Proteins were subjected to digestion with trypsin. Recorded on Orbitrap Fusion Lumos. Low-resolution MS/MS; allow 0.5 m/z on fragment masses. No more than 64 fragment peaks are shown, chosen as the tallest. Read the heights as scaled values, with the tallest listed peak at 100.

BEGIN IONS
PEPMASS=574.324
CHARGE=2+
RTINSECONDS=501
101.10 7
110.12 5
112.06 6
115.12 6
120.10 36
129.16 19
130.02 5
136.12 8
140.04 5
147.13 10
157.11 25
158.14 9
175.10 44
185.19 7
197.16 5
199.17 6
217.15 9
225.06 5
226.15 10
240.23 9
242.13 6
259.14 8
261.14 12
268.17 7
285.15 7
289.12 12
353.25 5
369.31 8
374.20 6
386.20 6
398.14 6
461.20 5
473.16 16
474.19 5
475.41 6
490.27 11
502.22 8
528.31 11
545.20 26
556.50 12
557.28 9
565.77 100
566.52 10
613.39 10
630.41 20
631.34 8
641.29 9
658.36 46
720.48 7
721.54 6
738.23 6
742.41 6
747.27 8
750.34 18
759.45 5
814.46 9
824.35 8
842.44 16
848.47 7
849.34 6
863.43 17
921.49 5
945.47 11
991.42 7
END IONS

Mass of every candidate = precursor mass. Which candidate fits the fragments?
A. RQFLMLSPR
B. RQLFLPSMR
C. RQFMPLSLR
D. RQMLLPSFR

Choose B, RQLFLPSMR.

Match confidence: 99%
Matched peaks: imm. F = 120.10 | a1 = 129.16 | y1-18 = 157.11 | y1 = 175.10 | b2-17 = 268.17 | b2 = 285.15 | y2-17 = 289.12 | b3 = 398.14 | y4-17 = 473.16 | y4-17 iso1 = 474.19 | y4 = 490.27 | b4-17 = 528.31 | b4 = 545.20 | prec-18^2+ = 565.77 | a5 = 630.41 | b5-17 = 641.29 | b5 = 658.36 | y6 = 750.34 | a7 = 814.46 | b7-18 = 824.35 | b7 = 842.44 | y7 = 863.43 | a8 = 945.47 | y8 = 991.42